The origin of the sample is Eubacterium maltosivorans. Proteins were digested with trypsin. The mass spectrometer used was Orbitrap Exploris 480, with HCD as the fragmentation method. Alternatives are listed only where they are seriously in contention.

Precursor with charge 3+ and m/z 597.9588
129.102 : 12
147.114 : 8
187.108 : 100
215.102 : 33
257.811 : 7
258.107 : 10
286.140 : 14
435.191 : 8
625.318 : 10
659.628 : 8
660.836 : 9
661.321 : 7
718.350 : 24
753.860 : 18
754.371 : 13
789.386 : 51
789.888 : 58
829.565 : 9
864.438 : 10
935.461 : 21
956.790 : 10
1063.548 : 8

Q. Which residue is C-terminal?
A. Lysine, i.e. K.

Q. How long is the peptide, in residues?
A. Residues: 18.

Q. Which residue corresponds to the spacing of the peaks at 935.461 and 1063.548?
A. Spacing 128.087 -> lysine (K), residue mass 128.095.

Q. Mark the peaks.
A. 147.114 = y1 +K | 864.438 = y8 | 935.461 = y9 +A | 1063.548 = y10 +K | 625.318 = y12++ +AD | 660.836 = y13++ +A | 718.350 = y14++ +D | 753.860 = y15++ +A | 789.386 = y16++ +A | 215.102 = b2 +DV | 286.140 = b3 +A | 129.102 = y1-H2O | 187.108 = a2 | 258.107 = int. AAD | 789.888 = y16++ M+1

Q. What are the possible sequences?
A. DVAADAADKASDTIDSVK (0.99)